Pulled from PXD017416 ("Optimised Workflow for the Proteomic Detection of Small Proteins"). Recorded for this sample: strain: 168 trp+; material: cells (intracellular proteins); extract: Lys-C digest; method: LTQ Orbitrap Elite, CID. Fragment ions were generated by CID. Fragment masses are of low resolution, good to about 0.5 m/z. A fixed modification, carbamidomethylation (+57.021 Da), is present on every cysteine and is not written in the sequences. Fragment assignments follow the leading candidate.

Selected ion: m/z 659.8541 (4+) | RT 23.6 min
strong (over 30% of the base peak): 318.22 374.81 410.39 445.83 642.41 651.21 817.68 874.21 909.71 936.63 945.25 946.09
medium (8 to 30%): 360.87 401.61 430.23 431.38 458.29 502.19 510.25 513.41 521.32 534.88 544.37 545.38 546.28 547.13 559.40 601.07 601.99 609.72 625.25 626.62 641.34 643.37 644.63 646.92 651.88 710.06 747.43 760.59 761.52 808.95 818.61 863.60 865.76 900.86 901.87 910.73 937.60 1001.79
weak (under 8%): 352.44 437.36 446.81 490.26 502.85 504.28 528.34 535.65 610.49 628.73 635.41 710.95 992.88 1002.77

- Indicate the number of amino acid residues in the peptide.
  24 amino acid residues.

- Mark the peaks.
  318.22 -> b5^2; 374.81 -> b6^2 or y7^2; 410.39 -> b7^2; 445.83 -> b8^2; 502.19 -> y5-H2O or b9^2; 504.28 -> b4-NH3; 521.32 -> b4; 534.88 -> b14^3; 559.40 -> b10^2; 635.41 -> b5; 710.06 -> y13^2; 760.59 -> y14^2; 817.68 -> y15^2; 874.21 -> y16^2; 909.71 -> y17^2; 945.25 -> b17^2 or y18^2; 1001.79 -> y19^2

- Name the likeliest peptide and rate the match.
  RINHNIAALNTLNRLSSNNSASQK, very high, 99%

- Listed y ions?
  y13, y14, y15, y16, y17 and y19.

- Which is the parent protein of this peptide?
  Flagellin (hag, P02968), residues 2 to 25.

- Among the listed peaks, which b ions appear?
  b4, b5, b7, b8, b10 and b14.

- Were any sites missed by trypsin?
  n = 2; after R1 and R14.